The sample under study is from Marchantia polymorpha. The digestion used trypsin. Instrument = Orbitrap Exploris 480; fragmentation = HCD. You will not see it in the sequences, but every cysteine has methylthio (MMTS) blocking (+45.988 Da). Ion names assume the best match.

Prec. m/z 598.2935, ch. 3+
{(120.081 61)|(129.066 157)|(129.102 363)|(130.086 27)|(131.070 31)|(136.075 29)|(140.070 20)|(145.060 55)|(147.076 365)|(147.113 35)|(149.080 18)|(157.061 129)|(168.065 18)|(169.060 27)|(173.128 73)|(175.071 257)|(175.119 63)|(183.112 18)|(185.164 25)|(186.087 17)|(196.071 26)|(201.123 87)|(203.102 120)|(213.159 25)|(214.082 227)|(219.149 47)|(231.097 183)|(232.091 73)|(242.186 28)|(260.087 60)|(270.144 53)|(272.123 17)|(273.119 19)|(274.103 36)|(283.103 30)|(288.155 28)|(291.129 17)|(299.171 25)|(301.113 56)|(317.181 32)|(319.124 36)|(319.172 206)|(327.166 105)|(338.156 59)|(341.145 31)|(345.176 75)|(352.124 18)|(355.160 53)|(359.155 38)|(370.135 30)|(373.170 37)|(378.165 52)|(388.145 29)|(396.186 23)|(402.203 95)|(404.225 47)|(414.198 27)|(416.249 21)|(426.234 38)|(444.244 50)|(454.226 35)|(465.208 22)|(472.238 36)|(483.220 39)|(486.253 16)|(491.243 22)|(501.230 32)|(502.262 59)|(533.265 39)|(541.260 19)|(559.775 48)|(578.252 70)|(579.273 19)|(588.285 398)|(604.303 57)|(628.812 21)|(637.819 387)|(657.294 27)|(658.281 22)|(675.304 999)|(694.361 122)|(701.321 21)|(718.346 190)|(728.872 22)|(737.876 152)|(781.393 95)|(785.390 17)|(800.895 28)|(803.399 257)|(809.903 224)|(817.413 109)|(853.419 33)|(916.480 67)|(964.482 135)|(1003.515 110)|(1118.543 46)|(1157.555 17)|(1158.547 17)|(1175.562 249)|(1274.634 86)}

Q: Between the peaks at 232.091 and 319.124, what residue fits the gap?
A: Gap of 87.033 observed, consistent with residue mass 87.032 for serine (S).

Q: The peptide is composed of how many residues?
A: 19 residues.

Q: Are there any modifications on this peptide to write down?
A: No, none to report.

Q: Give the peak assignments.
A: 675.30 is y7; 588.29 is y12++; 637.82 is y13++; 147.08 is a2; 175.07 is b2; 803.40 is y8; 1175.56 is y12; 214.08 is b3-H2O; 809.90 is y17++; 319.17 is y3; 737.88 is y15++; 157.06 is b2-H2O; 694.36 is y14++; 1003.52 is y10; 781.39 is y16++; 402.20 is y8++; 201.12 is internal SL; 1274.63 is y13; 345.18 is internal GSSL; 173.13 is internal SL-CO; 232.09 is b3; 578.25 is y6; 916.48 is y9; 175.12 is y1; 260.09 is internal GDS; 338.16 is y7++; 502.26 is y10++; 301.11 is b4-H2O; 145.06 is internal SG; 270.14 is internal SSL-H2O; 444.24 is internal DSIK; 559.78 is y11++; 1118.54 is y11; 359.16 is internal VGDS; 373.17 is internal GDSI; 319.12 is b4; 853.42 is y18++; 501.23 is b6-H2O; 388.15 is b5-H2O; 800.90 is y17-H2O++; 242.19 is internal IK; 288.16 is internal SSL; 657.29 is y7-H2O; 213.16 is internal LV; 185.16 is internal LV-CO; 728.87 is y15-H2O++; 658.28 is y7-NH3; 628.81 is y13-H2O++; 183.11 is internal SL-H2O; 1157.56 is y12-H2O; 291.13 is a4; 272.12 is internal VGD; 785.39 is y8-H2O

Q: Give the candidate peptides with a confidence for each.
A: SSGSSLVGDSIKPGSDGSR - secure, 99%

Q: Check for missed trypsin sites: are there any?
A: There are none.

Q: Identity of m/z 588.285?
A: m/z 588.285 is identified as y12++, representing the last 12 residues (GDSIKPGSDGSR), charge 2+.

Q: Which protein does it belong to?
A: Uncharacterized protein (Mp_4g05080, A0AAF6B6I5), residues 700 to 718 (other genes whose proteins hold it: 1).

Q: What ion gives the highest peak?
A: m/z 675.304 is due to y7, that is, the last 7 residues (PGSDGSR), charge 1+.